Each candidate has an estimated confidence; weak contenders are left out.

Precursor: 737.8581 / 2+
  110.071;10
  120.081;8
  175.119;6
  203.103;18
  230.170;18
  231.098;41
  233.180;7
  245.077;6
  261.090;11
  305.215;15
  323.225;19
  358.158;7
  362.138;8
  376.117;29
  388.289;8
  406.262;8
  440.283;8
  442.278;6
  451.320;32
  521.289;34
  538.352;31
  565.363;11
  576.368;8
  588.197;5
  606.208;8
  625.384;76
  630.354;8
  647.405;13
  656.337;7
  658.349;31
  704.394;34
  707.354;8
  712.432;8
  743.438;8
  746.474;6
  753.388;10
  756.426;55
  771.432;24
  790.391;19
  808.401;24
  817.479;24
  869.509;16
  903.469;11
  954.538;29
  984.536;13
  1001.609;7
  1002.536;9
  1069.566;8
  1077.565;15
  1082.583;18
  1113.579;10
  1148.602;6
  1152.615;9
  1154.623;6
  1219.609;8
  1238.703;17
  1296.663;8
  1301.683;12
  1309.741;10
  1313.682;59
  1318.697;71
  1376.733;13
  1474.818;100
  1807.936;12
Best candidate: TEMEDLMSSK(tmtpro) (prob. 99%)
Chemical formula: C54[13C]7H104N12[15N]2O23S2 | Error: +0.1 ppm | Intensity explained: 30% | Bond coverage: 8 of 9 | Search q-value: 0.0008 | Protein match: Myosin-9 (Myh9, Q62812) | Organism: Rattus norvegicus | Measured neutral mass: 1473.702 Da | Residues whose order the peaks leave open: T1-E2
Peak labels: y3 at 625.384, y4 at 756.426, b2 at 231.098, y1 at 451.320, y2 at 538.352, int MED at 376.117, a2 at 203.103, y5 at 869.509, cleaved tag at 305.215, y6 at 984.536, y7 at 1113.579, b5 at 606.208, b3 at 362.138, b5-H2O at 588.197

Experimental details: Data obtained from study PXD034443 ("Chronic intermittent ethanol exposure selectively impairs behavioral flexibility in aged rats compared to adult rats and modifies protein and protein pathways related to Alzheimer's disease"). Taxon: Rattus norvegicus. For digestion, trypsin was used. Acquired on Q Exactive HF.